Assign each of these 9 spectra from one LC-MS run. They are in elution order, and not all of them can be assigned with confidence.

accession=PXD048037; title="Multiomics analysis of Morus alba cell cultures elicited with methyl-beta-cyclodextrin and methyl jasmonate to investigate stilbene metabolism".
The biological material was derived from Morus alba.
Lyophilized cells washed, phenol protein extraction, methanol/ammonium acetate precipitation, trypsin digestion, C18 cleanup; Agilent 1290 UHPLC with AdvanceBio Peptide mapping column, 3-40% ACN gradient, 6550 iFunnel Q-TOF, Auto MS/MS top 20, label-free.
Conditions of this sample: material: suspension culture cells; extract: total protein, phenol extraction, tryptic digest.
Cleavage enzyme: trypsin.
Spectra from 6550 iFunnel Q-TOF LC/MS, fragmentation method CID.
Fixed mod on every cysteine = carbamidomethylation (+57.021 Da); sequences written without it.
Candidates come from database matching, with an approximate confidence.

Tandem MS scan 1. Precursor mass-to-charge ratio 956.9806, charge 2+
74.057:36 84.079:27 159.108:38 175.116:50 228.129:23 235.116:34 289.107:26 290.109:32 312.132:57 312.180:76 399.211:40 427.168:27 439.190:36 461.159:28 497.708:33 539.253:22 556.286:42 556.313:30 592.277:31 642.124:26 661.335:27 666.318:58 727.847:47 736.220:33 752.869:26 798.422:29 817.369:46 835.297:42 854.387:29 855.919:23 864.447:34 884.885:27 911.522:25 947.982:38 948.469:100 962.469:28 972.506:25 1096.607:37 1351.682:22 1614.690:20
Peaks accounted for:
m/z 175.116: y1
m/z 312.180: y2
m/z 556.313: y4
m/z 798.422: y6
m/z 911.522: y7
m/z 1096.607: y9
m/z 817.369: b9
m/z 947.982: precursor-18(2+)
m/z 948.469: precursor-17(2+)
Sequence: SVGGSSLNDGQIELMLHR
Probability correct: 90%

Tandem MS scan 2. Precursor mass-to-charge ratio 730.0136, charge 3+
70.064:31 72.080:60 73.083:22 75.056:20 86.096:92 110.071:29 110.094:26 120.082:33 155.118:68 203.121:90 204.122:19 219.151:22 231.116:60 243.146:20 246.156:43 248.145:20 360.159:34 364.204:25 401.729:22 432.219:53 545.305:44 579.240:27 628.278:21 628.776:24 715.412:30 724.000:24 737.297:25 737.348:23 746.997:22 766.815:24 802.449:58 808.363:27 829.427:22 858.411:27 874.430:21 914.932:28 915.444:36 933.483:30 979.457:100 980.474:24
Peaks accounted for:
m/z 246.156: y2
m/z 432.219: y4
m/z 545.305: y5
m/z 715.412: y7
m/z 802.449: y8
m/z 401.729: y8(2+)
m/z 933.483: y9
m/z 858.411: y16(2+)
m/z 914.932: y17(2+)
m/z 979.457: y18(2+)
m/z 231.116: b2
m/z 360.159: b3
m/z 628.278: b11(2+)
m/z 203.121: a2
m/z 724.000: precursor-18(3+)
m/z 72.080: imm V
m/z 86.096: imm L/I
m/z 110.071: imm H
m/z 628.776: b11(2+) 13C
Sequence: VMEIDEHIGCAMSGLIADAR
Probability correct: 90%

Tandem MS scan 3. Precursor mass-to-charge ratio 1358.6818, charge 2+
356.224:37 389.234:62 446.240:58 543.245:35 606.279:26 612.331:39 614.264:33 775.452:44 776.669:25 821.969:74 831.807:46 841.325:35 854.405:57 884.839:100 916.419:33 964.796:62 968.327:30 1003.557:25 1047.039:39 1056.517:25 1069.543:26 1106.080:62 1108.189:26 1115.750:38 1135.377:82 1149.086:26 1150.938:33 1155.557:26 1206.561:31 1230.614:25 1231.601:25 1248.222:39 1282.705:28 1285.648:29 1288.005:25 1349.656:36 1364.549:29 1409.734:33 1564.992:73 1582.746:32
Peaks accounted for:
m/z 389.234: y3
m/z 775.452: y7
m/z 1003.557: y9
m/z 1409.734: y12
m/z 1149.086: y21(2+)
m/z 1230.614: y22(2+)
m/z 606.279: b6
m/z 1285.648: b24(2+)
m/z 1047.039: y19-18(2+)
m/z 1155.557: b22-18(2+)
m/z 1349.656: precursor-18(2+)
Sequence: AQGYSVGSSLVEEDKYDLATTLLEK
Probability correct: 90%

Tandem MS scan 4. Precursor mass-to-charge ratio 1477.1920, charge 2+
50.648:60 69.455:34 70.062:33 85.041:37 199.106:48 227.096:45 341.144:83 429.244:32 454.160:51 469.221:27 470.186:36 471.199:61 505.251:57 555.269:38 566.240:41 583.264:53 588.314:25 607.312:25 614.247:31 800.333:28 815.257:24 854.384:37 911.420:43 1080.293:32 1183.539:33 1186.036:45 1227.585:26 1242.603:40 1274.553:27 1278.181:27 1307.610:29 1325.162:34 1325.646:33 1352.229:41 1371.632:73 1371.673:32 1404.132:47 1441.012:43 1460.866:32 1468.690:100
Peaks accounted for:
m/z 505.251: y4
m/z 1325.646: y12
m/z 1186.036: y22(2+)
m/z 1242.603: y23(2+)
m/z 1371.632: y25(2+)
m/z 341.144: b3
m/z 470.186: b4
m/z 583.264: b5
m/z 1404.132: b26(2+)
m/z 566.240: b5-17
m/z 1468.690: precursor-17(2+)
Sequence: NPEEIPWGESGADFVVESTGVFTDKDK
Probability correct: 60%

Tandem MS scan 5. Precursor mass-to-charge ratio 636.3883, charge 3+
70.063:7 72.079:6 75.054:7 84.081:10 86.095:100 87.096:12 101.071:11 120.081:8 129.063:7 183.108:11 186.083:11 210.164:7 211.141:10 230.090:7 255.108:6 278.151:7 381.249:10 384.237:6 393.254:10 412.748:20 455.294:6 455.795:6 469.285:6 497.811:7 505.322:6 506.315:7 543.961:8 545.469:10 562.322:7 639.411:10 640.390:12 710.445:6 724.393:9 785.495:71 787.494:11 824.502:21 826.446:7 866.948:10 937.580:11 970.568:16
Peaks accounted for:
m/z 278.151: y2
m/z 785.495: y7
m/z 393.254: y7(2+)
m/z 970.568: y9
m/z 639.411: b7
m/z 710.445: b8
m/z 384.237: b9(2+)
m/z 824.502: b10
m/z 412.748: b10(2+)
m/z 937.580: b11
m/z 469.285: b11(2+)
m/z 497.811: b12(2+)
m/z 562.322: y11-17(2+)
m/z 211.141: b2-17
m/z 381.249: b4-17
m/z 129.063: int GA
m/z 70.063: imm P
m/z 72.079: imm V
m/z 84.081: imm K-17
m/z 86.095: imm L/I
m/z 101.071: imm Q
Sequence: KVAVLGAAGGIGQPLALLMK
Probability correct: 90%

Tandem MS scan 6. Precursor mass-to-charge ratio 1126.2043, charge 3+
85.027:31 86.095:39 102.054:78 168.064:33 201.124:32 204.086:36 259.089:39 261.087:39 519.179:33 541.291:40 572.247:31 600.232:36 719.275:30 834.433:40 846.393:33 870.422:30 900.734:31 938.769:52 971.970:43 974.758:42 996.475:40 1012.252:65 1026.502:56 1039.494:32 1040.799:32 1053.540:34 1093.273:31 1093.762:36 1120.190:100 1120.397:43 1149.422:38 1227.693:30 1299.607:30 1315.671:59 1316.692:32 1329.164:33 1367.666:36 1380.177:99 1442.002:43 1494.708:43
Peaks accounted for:
m/z 834.433: y7
m/z 1315.671: y23(2+)
m/z 1380.177: y24(2+)
m/z 261.087: b2
m/z 519.179: b4
m/z 600.232: b5-18
m/z 102.054: a1
m/z 1120.190: precursor-18(3+)
m/z 86.095: imm L/I
Sequence: EMEEVEGQTEEVIFDHLHATAFQYTPLGR
Probability correct: 60%

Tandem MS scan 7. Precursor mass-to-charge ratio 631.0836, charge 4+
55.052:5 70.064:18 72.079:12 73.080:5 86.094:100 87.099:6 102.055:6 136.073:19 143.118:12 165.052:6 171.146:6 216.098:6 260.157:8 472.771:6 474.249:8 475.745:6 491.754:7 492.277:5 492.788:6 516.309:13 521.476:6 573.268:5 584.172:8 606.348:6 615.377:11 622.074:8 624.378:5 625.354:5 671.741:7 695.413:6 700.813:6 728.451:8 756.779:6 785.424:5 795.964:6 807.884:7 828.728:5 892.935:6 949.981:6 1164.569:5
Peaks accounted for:
m/z 807.884: y12(2+)
m/z 892.935: y14(2+)
m/z 216.098: b3
m/z 624.378: b7
m/z 70.064: imm P
m/z 72.079: imm V
m/z 86.094: imm L/I
m/z 102.055: imm E
m/z 136.073: imm Y
m/z 87.099: imm L/I 13C
Sequence: GASVVPLLGIDVWEHAYYLQYK
Probability correct: 60%

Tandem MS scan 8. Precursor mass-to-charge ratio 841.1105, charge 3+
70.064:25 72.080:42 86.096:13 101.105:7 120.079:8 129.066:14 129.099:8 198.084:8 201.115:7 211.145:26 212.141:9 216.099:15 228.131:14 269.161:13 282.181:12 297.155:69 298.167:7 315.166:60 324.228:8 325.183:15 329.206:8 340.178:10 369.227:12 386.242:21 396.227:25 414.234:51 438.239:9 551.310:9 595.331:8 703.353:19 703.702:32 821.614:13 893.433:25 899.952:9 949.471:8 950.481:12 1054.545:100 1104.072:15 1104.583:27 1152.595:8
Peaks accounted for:
m/z 438.239: y3
m/z 551.310: y4
m/z 949.471: y15(2+)
m/z 1054.545: y17(2+)
m/z 1104.072: y18(2+)
m/z 129.066: b2
m/z 216.099: b3
m/z 315.166: b4
m/z 414.234: b5
m/z 198.084: b3-18
m/z 297.155: b4-18
m/z 396.227: b5-18
m/z 386.242: a5
m/z 211.145: int PL
m/z 324.228: int PLL
m/z 70.064: imm P
m/z 72.080: imm V
m/z 86.096: imm L/I
m/z 1104.583: y18(2+) 13C
Sequence: GASVVPLLGIDVWEHAYYLQYK
Probability correct: 90%

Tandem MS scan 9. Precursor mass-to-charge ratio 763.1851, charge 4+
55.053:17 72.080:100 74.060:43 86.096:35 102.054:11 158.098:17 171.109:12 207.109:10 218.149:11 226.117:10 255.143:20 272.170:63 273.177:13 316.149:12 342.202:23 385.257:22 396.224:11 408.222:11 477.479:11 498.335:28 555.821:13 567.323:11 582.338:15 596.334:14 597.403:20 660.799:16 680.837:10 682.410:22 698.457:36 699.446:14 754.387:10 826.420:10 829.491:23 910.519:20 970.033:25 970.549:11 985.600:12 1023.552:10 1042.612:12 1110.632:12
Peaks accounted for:
m/z 272.170: y2
m/z 385.257: y3
m/z 498.335: y4
m/z 597.403: y5
m/z 698.457: y6
m/z 829.491: y7
m/z 1042.612: y10
m/z 970.033: y19(2+)
m/z 682.410: b6
m/z 910.519: b8
m/z 1110.632: b10
m/z 255.143: y2-17
m/z 316.149: int DVT
m/z 342.202: int DLL
m/z 596.334: int PLSQGL
m/z 72.080: imm V
m/z 74.060: imm T
m/z 86.096: imm L/I
m/z 102.054: imm E
Sequence: VQDLLLLDVTPLSQGLETAGGVMTVLIPR with an M+1 precursor
Probability correct: 85%